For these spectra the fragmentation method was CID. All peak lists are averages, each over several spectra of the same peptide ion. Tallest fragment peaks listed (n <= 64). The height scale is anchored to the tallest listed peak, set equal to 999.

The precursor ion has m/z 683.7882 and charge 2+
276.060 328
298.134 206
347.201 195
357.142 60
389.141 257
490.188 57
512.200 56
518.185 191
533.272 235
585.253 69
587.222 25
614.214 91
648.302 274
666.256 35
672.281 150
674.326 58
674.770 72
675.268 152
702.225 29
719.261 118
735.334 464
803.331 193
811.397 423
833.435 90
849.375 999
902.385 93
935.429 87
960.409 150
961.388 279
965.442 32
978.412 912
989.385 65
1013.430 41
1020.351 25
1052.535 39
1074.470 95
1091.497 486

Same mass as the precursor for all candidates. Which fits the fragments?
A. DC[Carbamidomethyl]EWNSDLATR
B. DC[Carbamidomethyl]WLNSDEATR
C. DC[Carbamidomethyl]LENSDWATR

C, peptide DC[Carbamidomethyl]LENSDWATR. b and y ion matches: 4 for A, 4 for B and 12 for C.

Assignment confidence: firm
Labelled peaks: 849.375 y7 | 978.412 y8 | 1091.497 y9 | 735.334 y6 | 276.060 b2 | 961.388 y8-NH3 | 648.302 y5 | 389.141 b3 | 533.272 y4 | 347.201 y3 | 518.185 b4 | 675.268 precursor-NH3^2 | 960.409 y8-H2O | 719.261 b6 | 1074.470 y9-NH3 | 614.214 b5-H2O | 674.770 precursor-H2O^2 | 490.188 a4 | 702.225 b6-NH3 | 1020.351 b8